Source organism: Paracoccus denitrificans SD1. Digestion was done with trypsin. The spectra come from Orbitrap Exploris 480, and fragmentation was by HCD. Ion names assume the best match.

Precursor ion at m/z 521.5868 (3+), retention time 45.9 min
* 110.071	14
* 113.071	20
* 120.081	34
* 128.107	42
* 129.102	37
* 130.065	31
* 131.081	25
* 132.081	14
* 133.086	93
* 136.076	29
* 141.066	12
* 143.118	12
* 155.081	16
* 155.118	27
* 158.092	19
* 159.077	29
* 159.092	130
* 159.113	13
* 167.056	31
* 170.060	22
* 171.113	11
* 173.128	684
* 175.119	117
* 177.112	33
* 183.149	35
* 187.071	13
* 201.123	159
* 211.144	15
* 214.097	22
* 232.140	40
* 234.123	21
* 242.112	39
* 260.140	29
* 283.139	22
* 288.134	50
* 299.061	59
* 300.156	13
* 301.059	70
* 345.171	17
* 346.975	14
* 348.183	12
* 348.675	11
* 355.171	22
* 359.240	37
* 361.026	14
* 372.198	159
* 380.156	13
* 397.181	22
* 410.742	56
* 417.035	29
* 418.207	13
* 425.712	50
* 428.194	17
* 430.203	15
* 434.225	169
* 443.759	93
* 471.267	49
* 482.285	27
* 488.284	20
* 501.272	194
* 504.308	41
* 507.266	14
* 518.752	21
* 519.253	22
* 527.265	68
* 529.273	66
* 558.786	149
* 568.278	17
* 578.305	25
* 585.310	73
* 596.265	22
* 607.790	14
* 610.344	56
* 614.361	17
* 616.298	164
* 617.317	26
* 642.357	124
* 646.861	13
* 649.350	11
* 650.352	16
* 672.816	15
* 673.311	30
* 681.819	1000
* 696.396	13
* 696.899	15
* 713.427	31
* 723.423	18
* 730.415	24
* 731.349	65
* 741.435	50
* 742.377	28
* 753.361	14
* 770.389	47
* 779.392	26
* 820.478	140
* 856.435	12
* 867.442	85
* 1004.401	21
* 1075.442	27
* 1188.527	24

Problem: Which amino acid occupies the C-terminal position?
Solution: Arginine, i.e. R.

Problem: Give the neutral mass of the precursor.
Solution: Take the m/z, subtract 1.00728, multiply what remains by 3, and you get 1561.739 Da.

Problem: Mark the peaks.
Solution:
175.119: y1
359.240: y3
488.284: y4
730.415: y6
443.759: y7 2+
501.272: y8 2+
558.786: y9 2+
616.298: y10 2+
681.819: y11 2+
731.349: y12 2+
201.123: b2
158.092: y1-NH3
607.790: y10-NH3 2+
672.816: y11-H2O 2+
673.311: y11-NH3 2+
173.128: a2

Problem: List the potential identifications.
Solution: TVMDDDRLEEAIR
Assignment confidence: secure, 99%

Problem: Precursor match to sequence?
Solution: Since the calculated m/z is 521.5875, the error works out to -1.3 ppm.

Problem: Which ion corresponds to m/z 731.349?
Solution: The ion y12 2+ accounts for m/z 731.349: the last 12 residues (VMDDDRLEEAIR), charge 2+.

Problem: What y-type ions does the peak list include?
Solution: y1, y3, y4, y6, y7, y8, y9, y10, y11 and y12.